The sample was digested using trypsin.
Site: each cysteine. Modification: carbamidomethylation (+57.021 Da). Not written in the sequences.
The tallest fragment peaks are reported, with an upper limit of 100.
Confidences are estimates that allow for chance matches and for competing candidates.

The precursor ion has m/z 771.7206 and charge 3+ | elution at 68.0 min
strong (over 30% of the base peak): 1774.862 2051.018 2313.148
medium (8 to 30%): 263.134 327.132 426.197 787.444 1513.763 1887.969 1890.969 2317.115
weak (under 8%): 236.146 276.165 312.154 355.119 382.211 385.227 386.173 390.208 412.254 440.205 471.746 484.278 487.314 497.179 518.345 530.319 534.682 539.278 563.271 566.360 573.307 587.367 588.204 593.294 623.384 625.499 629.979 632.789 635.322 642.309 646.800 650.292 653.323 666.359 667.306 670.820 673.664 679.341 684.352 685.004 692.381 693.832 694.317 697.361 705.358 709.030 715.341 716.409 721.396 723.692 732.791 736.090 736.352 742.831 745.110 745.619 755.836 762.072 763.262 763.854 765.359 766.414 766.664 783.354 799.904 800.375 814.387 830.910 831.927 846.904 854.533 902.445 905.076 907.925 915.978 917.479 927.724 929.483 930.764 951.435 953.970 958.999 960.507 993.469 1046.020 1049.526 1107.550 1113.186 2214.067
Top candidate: VYYLNFKPEADE(me)AWQNLAK [very low, 20%] / VYYLNFKPEAD(me)EAWQNLAK [very low, 10%]
Same sequence; the site is what is uncertain.
Neutral mass: 2312.140 Da
Fragment matches (first sequence):
263.134 b2
390.208 int. NFK
426.197 b3
539.278 b4
635.322 b5-H2O
653.323 b5
670.820 b11²⁺
783.354 b6-NH3
800.375 b6
830.910 y14²⁺
1107.550 y18²⁺
1513.763 y13
1774.862 y15
1887.969 y16
2051.018 y17
2214.067 y18
2313.148 p